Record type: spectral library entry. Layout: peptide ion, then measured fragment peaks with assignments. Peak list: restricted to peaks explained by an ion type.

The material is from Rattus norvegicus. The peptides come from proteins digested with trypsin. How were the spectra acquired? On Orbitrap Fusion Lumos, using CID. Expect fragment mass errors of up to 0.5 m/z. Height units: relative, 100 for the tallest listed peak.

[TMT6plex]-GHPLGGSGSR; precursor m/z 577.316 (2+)
287.23 13 b1
396.26 26 a2
424.27 53 b2
425.22 9 b2 iso1
520.26 23 y6
568.53 75 precursor-H2O(2+)
633.32 6 y7
634.43 14 b4
712.40 5 y8-H2O
730.34 100 y8
731.37 7 y8 iso1
748.36 5 b6
867.59 13 y9
961.45 7 b9-H2O
979.60 10 b9
Chance of being right: 99%

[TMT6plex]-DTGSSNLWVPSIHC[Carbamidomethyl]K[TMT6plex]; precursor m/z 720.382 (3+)
337.27 10 y3(2+)
376.23 7 y1
452.60 14 b7(2+)
485.89 74 y6(2+)
535.30 13 y7(2+)
536.27 20 y2
537.25 5 y2 iso1
545.83 25 b8(2+)
590.36 3 b4
595.28 12 b9(2+)
628.47 3 y8(2+)
644.00 3 b10(2+)
673.38 28 y3
684.81 4 y9(2+)
786.53 4 y4
791.38 13 b6
812.38 7 b13(2+)
873.41 5 y5
904.48 52 b7
905.44 6 b7 iso1
907.99 6 y14(2+)
970.53 100 y6
971.45 15 y6 iso1
1069.59 9 y7
1090.56 21 b8
1091.50 3 b8 iso1
1189.61 48 b9
1190.62 10 b9 iso1
Chance of being right: 99%

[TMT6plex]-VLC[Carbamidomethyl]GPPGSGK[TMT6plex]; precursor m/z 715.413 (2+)
301.25 34 a1
329.25 62 b1
376.25 19 y1
386.20 10 y6(2+)
414.43 11 a2
433.27 20 y2
442.34 51 b2
520.39 13 y3
574.32 21 a3
577.37 21 y4
602.36 64 b3
659.34 82 b4
674.41 39 y5
675.52 11 y5 iso1
706.51 67 precursor-H2O(2+)
756.33 11 b5
771.41 100 y6
828.47 96 y7
910.49 9 b7
971.46 9 y8-NH3
988.54 97 y8
989.55 11 y8 iso1
997.56 13 b8
1054.66 10 b9
1101.62 87 y9
Chance of being right: 99%

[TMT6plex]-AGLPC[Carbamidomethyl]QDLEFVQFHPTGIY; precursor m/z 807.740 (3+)
471.35 19 b3
542.79 10 b8(2+)
550.28 9 y5
607.30 33 b9(2+)
680.89 44 b10(2+)
687.31 16 y6
728.49 3 b5
730.40 49 b11(2+)
834.41 21 y7
867.94 32 b13(2+)
936.47 43 b14(2+)
945.43 4 y8-NH3
962.46 37 y8
963.38 7 y8 iso1
971.47 11 b7
985.09 3 b15(2+)
1035.64 11 b16(2+)
1061.57 8 y9
1064.11 26 b17(2+)
1084.55 4 b8
1120.70 100 b18(2+)
1208.64 10 y10
1213.63 11 b9
1337.67 3 y11
Chance of being right: 99%

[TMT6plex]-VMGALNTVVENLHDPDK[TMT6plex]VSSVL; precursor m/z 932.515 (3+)
588.47 8 b4 or y14-H2O(3+)
663.45 13 y10(2+)
701.39 11 b5
736.07 24 b12(2+)
798.03 34 b18(3+)
804.51 18 b13(2+)
861.79 100 b14(2+) or y6
888.97 47 b21(3+)
916.53 17 b7
968.19 25 b16(2+)
1015.62 17 b8
1073.66 90 y8
1074.60 32 y8 iso1
1114.72 20 b9
1115.72 10 b9 iso1
1188.70 43 y9
1189.70 17 y9 iso1
1234.43 11 y21(2+)
1243.68 13 b10
1325.72 21 y10
1326.76 10 y10 iso1
1357.62 10 b11
1470.85 14 b12
1471.89 9 b12 iso1
Chance of being right: 99%